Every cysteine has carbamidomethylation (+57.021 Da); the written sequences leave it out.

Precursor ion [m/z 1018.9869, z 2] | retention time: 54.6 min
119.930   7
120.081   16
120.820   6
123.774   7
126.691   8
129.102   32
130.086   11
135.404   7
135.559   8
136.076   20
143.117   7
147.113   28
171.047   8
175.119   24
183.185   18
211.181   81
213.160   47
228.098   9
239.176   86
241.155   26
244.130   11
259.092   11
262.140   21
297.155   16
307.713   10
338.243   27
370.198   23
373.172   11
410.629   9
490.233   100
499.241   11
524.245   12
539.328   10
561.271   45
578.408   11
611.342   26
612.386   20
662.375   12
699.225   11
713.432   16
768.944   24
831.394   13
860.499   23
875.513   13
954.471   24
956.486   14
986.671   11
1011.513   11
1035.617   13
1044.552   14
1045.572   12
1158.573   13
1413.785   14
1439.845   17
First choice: [+26.0157]-IVVTDGVFSM[+15.9949]DGNVAPMDK [about even, 40%]; alternatively something else [about even, 60%]
Ion assignments:
m/z 120.081: immonium F
m/z 129.102: y1-H2O
m/z 130.086: y1-NH3
m/z 147.113: y1
m/z 211.181: a2
m/z 239.176: b2
m/z 244.130: y2-H2O
m/z 262.140: y2
m/z 338.243: b3
m/z 373.172: internal-VTDG
m/z 490.233: y4
m/z 561.271: y5
m/z 611.342: b6

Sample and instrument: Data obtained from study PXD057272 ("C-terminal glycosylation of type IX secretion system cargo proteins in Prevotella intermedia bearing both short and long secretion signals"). The sample derives from Prevotella intermedia ATCC 25611 = DSM 20706. Recorded for this sample: strain: ATCC 25611; medium: brain-heart infusion and tryptic soy broth with hemin, vitamin K and cysteine; time: 24 h growth. Protease used: trypsin. The data come from Orbitrap Fusion Lumos.